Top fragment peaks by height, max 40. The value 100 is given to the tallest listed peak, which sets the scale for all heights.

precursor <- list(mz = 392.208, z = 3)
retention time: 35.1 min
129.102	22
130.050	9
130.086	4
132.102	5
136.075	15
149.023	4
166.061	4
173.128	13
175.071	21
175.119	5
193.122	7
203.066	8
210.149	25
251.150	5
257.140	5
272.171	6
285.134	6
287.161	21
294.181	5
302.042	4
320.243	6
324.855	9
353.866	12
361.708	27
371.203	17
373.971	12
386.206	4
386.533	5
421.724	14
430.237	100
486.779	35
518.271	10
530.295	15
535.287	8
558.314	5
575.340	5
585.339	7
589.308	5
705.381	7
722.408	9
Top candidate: DSIHFFRPR
Estimated confidence: secure, 99%
Next best: none close
PTMs: none
Backbone bonds with an ion: 7 of 8
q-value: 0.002
From protein: CREB-binding protein (CREBBP, Q92793)
Observed mass: 1173.602 Da
Identified fragments:
175.071 → a2
175.119 → y1
203.066 → b2
251.150 → int. IH
257.140 → int. HF-CO
272.171 → y2
285.134 → int. HF
287.161 → y6^3+
324.855 → y7^3+
353.866 → y8^3+
361.708 → y5^2+
386.206 → precursor-H2O^3+
386.533 → precursor-NH3^3+
421.724 → y6-NH3^2+
430.237 → y6^2+
486.779 → y7^2+
530.295 → y8^2+
558.314 → y4-NH3
575.340 → y4
705.381 → y5-NH3
722.408 → y5

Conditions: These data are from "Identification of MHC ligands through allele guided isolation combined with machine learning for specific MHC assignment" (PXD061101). Origin (species): Homo sapiens. The sample: strain: LP-1; material: cell line MHC class I immunopeptides; extract: 50% acetonitrile C18 elution. The peptides were analyzed without enzymatic digestion. Fragment spectra were generated by HCD and measured on Q Exactive.